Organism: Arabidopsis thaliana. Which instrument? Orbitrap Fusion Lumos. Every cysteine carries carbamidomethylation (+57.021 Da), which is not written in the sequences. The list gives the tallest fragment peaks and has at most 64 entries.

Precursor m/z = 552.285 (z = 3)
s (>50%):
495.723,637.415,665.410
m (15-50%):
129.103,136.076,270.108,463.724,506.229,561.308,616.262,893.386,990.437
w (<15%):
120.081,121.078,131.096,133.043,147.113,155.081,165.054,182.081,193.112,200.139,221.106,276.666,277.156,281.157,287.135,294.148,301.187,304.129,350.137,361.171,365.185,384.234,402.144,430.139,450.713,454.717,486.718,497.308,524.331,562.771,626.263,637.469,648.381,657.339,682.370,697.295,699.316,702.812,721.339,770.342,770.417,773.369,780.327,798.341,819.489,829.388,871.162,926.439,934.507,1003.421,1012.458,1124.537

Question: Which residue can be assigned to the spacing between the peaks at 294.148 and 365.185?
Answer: gap=71.037; residue=alanine (A); residue mass=71.037

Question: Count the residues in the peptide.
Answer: It has 15 residues.

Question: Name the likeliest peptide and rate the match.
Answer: NIRPAIPGDCPVAM[Oxidation]K
Match confidence: very high, 99%

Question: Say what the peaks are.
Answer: y1-H2O+ 129.103 | imm(C(cam)) 133.043 | y1+ 147.113 | int PG 155.081 | a2+ 200.139 | int PGD 270.108 | b5++ 276.666 | y5++ 281.157 | y2+ 294.148 | y3-CH4SO+ 301.187 | y6++ 361.171 | y3+ 365.185 | b3+ 384.234 | int PGDC 430.139 | y9-CH4SO++ 463.724 | y9-H2O++ 486.718 | y9++ 495.723 | y5-CH4SO+ 497.308 | y5+ 561.308 | int PGDCPV 626.263 | a6+ 637.415 | b6-NH3+ 648.381 | y6-CH4SO+ 657.339 | b6+ 665.410 | y6+ 721.339 | b8+ 819.489 | y8-CH4SO+ 829.388 | y8+ 893.386 | y9-CH4SO+ 926.439 | b9+ 934.507 | y9+ 990.437

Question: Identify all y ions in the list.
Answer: y1, y2, y3, y5, y6, y8 and y9.

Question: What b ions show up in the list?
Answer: b3, b5, b6, b8 and b9.